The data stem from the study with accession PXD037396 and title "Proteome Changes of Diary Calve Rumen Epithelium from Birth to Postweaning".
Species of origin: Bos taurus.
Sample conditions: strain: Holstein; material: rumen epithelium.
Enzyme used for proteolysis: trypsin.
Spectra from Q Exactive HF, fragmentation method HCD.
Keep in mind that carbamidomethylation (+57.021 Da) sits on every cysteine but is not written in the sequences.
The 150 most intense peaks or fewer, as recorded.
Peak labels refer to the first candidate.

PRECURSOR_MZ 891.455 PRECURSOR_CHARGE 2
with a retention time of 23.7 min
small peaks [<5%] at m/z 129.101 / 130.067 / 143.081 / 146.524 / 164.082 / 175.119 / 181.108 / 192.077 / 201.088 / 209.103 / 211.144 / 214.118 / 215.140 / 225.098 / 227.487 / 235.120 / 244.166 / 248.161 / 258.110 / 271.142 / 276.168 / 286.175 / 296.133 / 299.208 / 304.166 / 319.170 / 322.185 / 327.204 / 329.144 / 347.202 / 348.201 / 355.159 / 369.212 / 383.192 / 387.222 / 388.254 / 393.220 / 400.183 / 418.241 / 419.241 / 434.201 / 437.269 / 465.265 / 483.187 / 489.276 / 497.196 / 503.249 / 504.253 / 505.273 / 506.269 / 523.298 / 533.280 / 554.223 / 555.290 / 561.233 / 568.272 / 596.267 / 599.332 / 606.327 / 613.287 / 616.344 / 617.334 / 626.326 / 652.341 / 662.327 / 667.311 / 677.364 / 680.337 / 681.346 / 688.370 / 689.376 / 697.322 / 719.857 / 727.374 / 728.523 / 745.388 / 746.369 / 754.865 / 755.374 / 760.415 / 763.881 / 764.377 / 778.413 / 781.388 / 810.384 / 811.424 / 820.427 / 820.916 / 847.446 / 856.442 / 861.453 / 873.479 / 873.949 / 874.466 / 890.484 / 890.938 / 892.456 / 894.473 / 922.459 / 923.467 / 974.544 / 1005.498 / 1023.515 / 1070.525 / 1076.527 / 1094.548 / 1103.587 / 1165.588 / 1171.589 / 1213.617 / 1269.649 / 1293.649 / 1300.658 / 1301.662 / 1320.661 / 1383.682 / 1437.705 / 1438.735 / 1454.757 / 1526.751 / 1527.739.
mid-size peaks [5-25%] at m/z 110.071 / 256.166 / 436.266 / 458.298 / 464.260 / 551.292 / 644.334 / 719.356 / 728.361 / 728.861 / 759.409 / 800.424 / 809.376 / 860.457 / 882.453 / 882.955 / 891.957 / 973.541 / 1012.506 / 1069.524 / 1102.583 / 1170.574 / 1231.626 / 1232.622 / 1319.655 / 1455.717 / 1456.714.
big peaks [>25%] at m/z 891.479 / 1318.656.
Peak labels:
175.119 y1
276.168 y2
347.202 y3
418.241 y4
489.276 y5
617.334 y6
688.370 y7
759.409 y8
860.457 y9
973.541 y10
1102.583 y11
1231.626 y12
1318.656 y13
1455.717 y14
728.361 y14++
1526.751 y15
763.881 y15++
820.427 y16++
143.081 b2
256.166 b3
327.204 b4
464.260 b5
551.292 b6
680.337 b7
809.376 b8
922.459 b9
1023.515 b10
1094.548 b11
1165.588 b12
1293.649 b13
1213.617 y12-H2O
1300.658 y13-H2O
1437.705 y14-H2O
719.356 y14-H2O++
811.424 y16-H2O++
533.280 b6-H2O
662.327 b7-H2O
1005.498 b10-H2O
503.249 b10-H2O++
1076.527 b11-H2O
299.208 a4
436.266 a5
523.298 a6
652.341 a7
882.453 prec-H2O++
181.108 AH-CO internal
209.103 AH internal
214.118 AAA internal
215.140 IT internal
225.098 HS internal
286.175 ITA internal
296.133 AHS internal
322.185 LAH internal
110.071 immonium H
437.269 a5 13C
465.265 b5 13C
681.346 b7 13C
689.376 y7 13C
719.857 y14-H2O++ 13C
728.861 y14++ 13C
760.415 y8 13C
764.377 y15++ 13C
810.384 b8 13C
861.453 y9 13C
882.955 prec-H2O++ 13C
923.467 b9 13C
974.544 y10 13C
1103.587 y11 13C
1232.622 y12 13C
1301.662 y13-H2O 13C
1319.655 y13 13C
1320.661 y13 13C2
1456.714 y14 13C
Peptide: AALAHSEEITAAQAAATR - 99%
Modified residues: none; Chemical formula: C74H124N24O27; Theoretical neutral mass: 1780.9068 Da; Matched intensity: 54%; Bond coverage: 16 of 17; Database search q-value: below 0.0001; From protein: Plectin (PLEC, A0A3Q1MRS3); Taxon: Bos taurus; Precursor neutral mass: 1780.895 Da; Residues the ladder does not order: none